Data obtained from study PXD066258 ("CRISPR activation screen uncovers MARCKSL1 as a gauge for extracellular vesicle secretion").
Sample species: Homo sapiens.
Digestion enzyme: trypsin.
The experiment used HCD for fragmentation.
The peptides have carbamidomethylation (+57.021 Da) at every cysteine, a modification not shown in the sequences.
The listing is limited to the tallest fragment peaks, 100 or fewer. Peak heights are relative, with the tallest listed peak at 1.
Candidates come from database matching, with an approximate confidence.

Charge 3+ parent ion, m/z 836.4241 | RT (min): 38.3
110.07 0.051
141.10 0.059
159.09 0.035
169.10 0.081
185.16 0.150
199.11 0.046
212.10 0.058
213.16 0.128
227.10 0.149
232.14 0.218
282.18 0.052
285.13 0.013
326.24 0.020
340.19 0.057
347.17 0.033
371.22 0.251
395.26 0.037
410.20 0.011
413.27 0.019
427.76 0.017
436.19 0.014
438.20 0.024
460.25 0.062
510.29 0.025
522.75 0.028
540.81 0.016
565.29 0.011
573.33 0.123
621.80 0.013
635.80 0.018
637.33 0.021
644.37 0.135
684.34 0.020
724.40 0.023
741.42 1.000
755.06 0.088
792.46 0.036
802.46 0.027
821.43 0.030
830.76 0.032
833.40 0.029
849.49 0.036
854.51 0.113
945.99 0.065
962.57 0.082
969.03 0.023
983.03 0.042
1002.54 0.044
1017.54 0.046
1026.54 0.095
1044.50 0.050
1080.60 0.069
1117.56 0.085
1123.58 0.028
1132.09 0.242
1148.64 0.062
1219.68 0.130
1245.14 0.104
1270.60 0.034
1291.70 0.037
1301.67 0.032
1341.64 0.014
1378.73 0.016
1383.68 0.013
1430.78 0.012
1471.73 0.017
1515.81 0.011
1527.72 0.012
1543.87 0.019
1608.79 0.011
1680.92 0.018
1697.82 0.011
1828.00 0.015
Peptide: VLLSLEHGLWAPNLHFHSPNPE
P(correct): 0.99
Modifications: none | Calculated monoisotopic mass: 2506.2757 Da | Precursor error: -10.1 ppm | Bond coverage: 15 of 21 | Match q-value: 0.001 | From protein: Fatty acid synthase (FASN, P49327) | Location: 344-365 | Organism: Homo sapiens | Neutral mass: 2506.250 Da | Peptide ends: one end was not made by the enzyme
Fragment ions: {"imm(H)": 110.07, "imm(W)": 159.09, "a2": 185.16, "b2": 213.16, "y2-H2O": 227.10, "b3": 326.24, "b4-H2O": 395.26, "b4": 413.27, "internal HSPN": 436.19, "y4-H2O": 438.20, "y11-H2O^2": 635.80, "b7": 792.46, "precursor-NH3^3": 830.76, "b8": 849.49, "b9": 962.57, "b17^2": 983.03, "b18-H2O^2": 1017.54, "b18^2": 1026.54, "b20-NH3^2": 1123.58, "b20^2": 1132.09, "b10": 1148.64, "b11": 1219.68, "y11-H2O": 1270.60, "y12-H2O": 1341.64, "b13": 1430.78, "y13-H2O": 1527.72, "b14": 1543.87, "b15": 1680.92, "y15-H2O": 1697.82, "b16": 1828.00}